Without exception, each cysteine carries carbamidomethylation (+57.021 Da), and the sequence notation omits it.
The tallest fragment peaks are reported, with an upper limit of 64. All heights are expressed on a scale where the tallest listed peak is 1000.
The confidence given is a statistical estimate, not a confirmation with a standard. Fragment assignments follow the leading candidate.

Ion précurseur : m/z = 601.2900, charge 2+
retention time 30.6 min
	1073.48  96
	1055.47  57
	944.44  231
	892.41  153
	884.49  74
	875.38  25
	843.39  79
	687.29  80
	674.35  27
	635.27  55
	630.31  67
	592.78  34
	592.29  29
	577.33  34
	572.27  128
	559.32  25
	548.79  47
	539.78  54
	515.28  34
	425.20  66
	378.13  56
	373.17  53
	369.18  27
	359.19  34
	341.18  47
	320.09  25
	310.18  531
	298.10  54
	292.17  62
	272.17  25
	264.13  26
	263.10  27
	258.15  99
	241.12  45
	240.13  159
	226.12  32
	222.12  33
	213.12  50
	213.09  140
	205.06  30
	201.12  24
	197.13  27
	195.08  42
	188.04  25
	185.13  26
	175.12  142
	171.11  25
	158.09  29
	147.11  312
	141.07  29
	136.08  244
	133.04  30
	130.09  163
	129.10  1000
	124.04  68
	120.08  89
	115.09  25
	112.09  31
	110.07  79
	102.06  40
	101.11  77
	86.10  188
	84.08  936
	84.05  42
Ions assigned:
mz,ion
84.05,imm(E-H2O)
84.08,imm(K-NH3)
101.11,a1+
102.06,imm(E)
120.08,imm(F)
129.10,y1-H2O+
130.09,y1-NH3+
136.08,imm(Y)
147.11,y1+
240.13,b2-H2O+
241.12,b2-NH3+
258.15,b2+
263.10,internal DF
292.17,y2-H2O+
310.18,y2+
341.18,b3-H2O+
359.19,b3+
373.17,internal TGVD
378.13,internal DFD
425.20,y3+
515.28,b5+
572.27,y4+
592.29,precursor-H2O++
592.78,precursor-NH3++
630.31,b6+
687.29,y5+
843.39,y7+
875.38,b8-NH3+
892.41,b8+
944.44,y8+
1055.47,b9+
1073.48,y9+
Interpretation: KETGVDFDYK (very high)
Mods: none; Molecular formula: C54H80N12O19; Precursor mass error: -0.7 ppm; Matched intensity: 77%; Bonds covered: 8 of 9; Measured neutral mass: 1200.565 Da; Order not fixed by the main ion series: G4-V5

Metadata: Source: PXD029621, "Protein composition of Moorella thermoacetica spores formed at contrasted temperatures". organism=Moorella thermoacetica ATCC 39073. Experimental condition: strain: ATCC 39073; material: spores; treatment: sporulation at 55 °C; medium: meat liver agar; extract: total spore protein extract. The sample was digested using trypsin. The fragmentation method was HCD, and the measurements were made on Exactive Plus.